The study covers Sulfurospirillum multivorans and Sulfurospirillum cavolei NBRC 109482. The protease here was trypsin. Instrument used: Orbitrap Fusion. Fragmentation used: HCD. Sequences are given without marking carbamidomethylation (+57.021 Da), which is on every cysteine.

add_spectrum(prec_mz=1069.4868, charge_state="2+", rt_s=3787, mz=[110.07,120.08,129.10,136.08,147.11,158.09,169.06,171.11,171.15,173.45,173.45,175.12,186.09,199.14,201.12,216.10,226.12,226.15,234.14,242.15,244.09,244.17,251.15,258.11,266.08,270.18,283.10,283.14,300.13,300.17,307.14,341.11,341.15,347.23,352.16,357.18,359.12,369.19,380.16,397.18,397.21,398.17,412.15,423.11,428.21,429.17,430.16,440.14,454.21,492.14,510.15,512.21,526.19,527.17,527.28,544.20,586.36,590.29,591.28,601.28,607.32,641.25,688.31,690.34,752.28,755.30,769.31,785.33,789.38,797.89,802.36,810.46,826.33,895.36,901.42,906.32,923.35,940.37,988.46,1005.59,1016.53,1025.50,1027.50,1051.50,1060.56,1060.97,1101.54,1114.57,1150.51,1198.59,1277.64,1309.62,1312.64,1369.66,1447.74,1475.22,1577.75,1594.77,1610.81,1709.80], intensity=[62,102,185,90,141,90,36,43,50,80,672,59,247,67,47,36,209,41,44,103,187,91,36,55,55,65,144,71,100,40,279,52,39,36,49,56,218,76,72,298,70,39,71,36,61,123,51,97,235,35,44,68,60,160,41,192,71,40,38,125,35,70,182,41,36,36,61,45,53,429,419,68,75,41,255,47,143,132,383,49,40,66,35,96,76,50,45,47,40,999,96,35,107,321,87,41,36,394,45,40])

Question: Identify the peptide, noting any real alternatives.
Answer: NANEDPQGNPLSVNSFFCK
Estimated probability: 99%

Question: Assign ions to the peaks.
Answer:
1198.59,y10
797.89,y14 2+
802.36,y6
1594.77,y14
988.46,y8
1369.66,y12
397.18,int. PQGN
307.14,y2
901.42,y7
186.09,b2
454.21,y3
359.12,int. NED
226.12,int. PQ
544.20,b5
244.09,int. NE
129.10,y1-H2O
688.31,y5
527.17,b5-NH3
283.10,b3-NH3
923.35,b9-NH3
147.11,y1
940.37,b9
601.28,y4
429.17,b4
1312.64,y11
120.08,immonium F
300.13,b3
158.09,a2
826.33,b8
412.15,b4-NH3
283.14,int. PQG
641.25,b6
769.31,b7
526.19,b5-H2O
789.38,y14-NH3 2+
341.11,int. NED-H2O
430.16,int. ANED
1060.97,p-NH3 2+
201.12,int. LS
785.33,y6-NH3
1101.54,y9
1709.80,y15
1150.51,b11
398.17,int. DPQG
341.15,int. DPQ
1577.75,y14-NH3
169.06,b2-NH3
752.28,b7-NH3
216.10,int. NE-CO
607.32,int. PQGNPL

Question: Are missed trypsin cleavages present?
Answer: No, none.

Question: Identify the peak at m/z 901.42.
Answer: Peak m/z 901.42 -> y7: the last 7 residues (VNSFFCK), charge 1+.